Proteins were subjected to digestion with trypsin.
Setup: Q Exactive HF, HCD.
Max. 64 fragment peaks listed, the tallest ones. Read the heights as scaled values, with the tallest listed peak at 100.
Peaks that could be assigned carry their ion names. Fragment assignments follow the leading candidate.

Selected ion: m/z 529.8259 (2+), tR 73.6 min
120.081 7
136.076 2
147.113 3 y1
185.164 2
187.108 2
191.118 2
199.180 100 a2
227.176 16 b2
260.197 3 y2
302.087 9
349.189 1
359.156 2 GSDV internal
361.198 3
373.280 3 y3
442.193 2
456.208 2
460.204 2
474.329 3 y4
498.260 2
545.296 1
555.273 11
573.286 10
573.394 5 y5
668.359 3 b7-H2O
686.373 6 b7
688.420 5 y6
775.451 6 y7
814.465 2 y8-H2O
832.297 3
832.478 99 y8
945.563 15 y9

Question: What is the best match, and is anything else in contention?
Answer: IIGSDVTLIK (0.99)

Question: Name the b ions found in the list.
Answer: b2 and b7.

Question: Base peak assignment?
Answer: That's a2 at m/z 199.180, in other words the first 2 residues (II), charge 1+, minus CO.

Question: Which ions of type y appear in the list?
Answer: y1, y2, y3, y4, y5, y6, y7, y8 and y9.

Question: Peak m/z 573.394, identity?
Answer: m/z 573.394 is due to y5, that is, the last 5 residues (VTLIK), charge 1+.